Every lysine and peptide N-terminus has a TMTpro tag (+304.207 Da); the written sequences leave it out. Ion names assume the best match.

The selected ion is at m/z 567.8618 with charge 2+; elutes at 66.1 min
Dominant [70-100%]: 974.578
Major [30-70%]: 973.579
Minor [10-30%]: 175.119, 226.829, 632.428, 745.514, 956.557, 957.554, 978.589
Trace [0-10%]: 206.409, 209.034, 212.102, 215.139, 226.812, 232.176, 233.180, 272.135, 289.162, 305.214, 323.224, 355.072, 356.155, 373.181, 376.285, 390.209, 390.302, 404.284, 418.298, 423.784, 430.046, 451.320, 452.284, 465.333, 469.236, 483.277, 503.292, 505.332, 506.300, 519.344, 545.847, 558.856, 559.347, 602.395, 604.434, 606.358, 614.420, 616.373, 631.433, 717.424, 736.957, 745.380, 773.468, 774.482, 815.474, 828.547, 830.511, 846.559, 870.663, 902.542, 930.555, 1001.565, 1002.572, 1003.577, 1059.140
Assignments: 175.119 y1+ +R, 289.162 y2+ +N, 390.209 y3+ +T, 503.292 y4+ +L, 616.373 y5+ +L, 717.424 y6+ +T, 418.298 b1+ +I, 519.344 b2+ +T, 632.428 b3+ +L, 745.514 b4+ +L, 846.559 b5+ +T, 272.135 y2-NH3+, 373.181 y3-NH3+, 614.420 b3-H2O+, 828.547 b5-H2O+, 390.302 a1+, 604.434 a3+, 558.856 precursor-H2O++, 559.347 precursor-NH3++, 305.214 cleaved tag
Best candidate: ITLLTNR (confidence 99%)
Modifications: only the fixed ones | Elemental formula: C44[13C]7H92N12[15N]2O14 | Calculated mass: 1133.7093 Da | Mass error: -0.2 ppm | Cleavages seen: 6 of 6 | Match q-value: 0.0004 | Measured neutral mass: 1133.709 Da

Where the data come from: Cleaved with trypsin. Tandem mass spectra were obtained on Orbitrap Fusion Lumos.